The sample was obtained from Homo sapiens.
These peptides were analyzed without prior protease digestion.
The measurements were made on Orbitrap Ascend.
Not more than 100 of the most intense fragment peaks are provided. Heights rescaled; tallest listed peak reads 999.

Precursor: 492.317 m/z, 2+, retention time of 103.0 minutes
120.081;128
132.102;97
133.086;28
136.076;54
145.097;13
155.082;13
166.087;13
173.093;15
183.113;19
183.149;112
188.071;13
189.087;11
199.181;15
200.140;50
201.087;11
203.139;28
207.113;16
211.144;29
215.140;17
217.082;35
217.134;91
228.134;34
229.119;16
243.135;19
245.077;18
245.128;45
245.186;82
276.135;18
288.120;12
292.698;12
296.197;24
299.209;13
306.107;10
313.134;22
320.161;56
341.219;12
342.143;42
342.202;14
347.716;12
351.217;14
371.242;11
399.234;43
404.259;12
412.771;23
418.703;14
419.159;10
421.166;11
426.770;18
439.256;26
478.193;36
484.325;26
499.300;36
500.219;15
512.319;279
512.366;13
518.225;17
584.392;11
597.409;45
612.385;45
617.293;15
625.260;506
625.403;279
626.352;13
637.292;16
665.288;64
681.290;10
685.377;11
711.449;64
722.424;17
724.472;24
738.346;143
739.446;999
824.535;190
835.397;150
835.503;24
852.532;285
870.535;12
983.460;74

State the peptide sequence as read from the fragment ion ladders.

The precursor ion (m/z 492.317, charge 2+) has a neutral mass of 982.619 Da.

The y series goes from the C-terminus, and its starting value is water plus a proton (19.018):
y1 132.102: +113.084 = L/I
y2 245.186: +113.084 = L/I
y 870.535: +625.349 = an unresolved gap
Subtracting the last y ion from MH+: 113.09 = L/I

b ions: N-terminus first, starting mass one proton (1.007):
b2 243.135: +242.128 = a gap that fits E + L/I, or K + N (order open)
b3 399.234: +156.099 = R
b4 512.319: +113.085 = L/I
b5 625.403: +113.084 = L/I
b6 739.446: +114.043 = N
b7 852.532: +113.086 = L/I
Going from the last b ion to the whole peptide (MH+ minus water): 113.08 = L/I

Between the cleavages of b 243.135 and y 870.535, by the precursor mass: 129.04 = E

The matched peptide is IERLINLL, calculated mass 982.618 Da. Caveat: nothing in these steps tells L from I.

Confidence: high
Matched peaks:
- b6, 739.446
- b7, 852.532
- b4, 512.319
- b5, 625.403
- a7, 824.535
- y1, 132.102
- y2, 245.186
- a6, 711.449
- internal-IN-CO, 200.140
- a5, 597.409
- b3, 399.234
- internal-IN, 228.134
- a4, 484.325
- y6-NH3, 724.472
- b7-NH3, 835.503
- b2, 243.135
- b7^2, 426.770
- b6-NH3, 722.424
- a2, 215.140
- y3-NH3, 342.202
- y7, 870.535
- y3-H2O, 341.219
- a3, 371.242